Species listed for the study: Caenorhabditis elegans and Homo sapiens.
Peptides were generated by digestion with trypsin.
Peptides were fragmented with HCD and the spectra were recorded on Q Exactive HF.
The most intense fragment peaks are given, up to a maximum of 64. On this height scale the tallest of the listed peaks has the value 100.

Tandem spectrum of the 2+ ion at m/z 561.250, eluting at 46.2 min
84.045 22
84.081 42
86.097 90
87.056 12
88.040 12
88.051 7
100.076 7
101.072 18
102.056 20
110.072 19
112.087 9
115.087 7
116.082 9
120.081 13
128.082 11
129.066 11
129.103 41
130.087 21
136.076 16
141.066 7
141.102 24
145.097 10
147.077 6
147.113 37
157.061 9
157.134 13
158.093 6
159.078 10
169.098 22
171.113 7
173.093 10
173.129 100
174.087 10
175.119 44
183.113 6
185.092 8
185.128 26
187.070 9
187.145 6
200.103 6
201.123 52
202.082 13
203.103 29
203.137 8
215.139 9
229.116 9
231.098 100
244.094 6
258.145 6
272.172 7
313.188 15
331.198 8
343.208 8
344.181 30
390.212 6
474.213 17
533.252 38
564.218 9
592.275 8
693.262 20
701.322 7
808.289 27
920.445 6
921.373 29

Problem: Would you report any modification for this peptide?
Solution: Yes; carbamidomethylation on C6.

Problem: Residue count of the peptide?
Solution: 9 residues.

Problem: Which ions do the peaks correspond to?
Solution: a2 at 173.129 | immonium L/I at 86.097 | b2 at 201.123 | y1 at 175.119 | y7 at 921.373 | y6 at 808.289 | immonium E-H2O at 84.045 | immonium E at 102.056 | y5 at 693.262 | immonium D at 88.040 | immonium N at 87.056 | immonium R-NH3 at 112.087 | y4 at 564.218 | y1-NH3 at 158.093 | b2-H2O at 183.113

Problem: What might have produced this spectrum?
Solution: SILDEC(cam)NDR (near certain, 99%)

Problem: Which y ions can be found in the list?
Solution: y1, y4, y5, y6 and y7.

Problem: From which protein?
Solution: Cytochrome b-c1 complex subunit 6 (CELE_T27E9.2, O45864, Caenorhabditis elegans), residues 32 to 40.

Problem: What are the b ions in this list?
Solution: b2.